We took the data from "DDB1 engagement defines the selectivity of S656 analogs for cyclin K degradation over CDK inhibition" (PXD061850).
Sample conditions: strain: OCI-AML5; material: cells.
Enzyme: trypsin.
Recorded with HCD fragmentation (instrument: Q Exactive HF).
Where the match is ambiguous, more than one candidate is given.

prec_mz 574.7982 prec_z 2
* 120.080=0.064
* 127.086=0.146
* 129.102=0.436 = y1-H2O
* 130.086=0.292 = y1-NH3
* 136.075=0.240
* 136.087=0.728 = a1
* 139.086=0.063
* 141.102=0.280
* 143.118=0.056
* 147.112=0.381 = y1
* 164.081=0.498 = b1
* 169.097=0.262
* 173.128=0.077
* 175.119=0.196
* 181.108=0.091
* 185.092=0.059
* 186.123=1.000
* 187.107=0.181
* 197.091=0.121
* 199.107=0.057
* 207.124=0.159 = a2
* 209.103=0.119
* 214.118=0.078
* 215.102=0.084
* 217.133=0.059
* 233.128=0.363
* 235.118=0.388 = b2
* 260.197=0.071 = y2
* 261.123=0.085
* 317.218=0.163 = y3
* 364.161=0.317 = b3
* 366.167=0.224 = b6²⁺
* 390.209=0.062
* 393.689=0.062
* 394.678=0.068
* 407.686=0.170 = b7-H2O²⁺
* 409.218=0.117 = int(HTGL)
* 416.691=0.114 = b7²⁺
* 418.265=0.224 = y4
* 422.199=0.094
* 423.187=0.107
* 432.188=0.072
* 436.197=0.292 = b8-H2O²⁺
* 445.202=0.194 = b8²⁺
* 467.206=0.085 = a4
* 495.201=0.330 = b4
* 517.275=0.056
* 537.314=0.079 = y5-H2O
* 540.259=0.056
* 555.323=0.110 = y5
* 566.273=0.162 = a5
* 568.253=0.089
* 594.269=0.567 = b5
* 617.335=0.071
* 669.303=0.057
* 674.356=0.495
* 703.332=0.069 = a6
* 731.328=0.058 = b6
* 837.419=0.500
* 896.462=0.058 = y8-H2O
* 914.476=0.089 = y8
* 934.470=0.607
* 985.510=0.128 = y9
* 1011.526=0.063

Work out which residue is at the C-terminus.
That is lysine (K).

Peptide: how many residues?
The peptide has 10 residues.

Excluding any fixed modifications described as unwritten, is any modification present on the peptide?
Yes, this peptide has an acetaldehyde adduct on the N-terminus.

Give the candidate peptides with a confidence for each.
(+26)-HAEMVHTGLK (prob. 85%); alternatively another sequence or form (prob. 15%)

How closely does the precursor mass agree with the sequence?
The computed m/z is 574.7977; the error is therefore +0.9 ppm.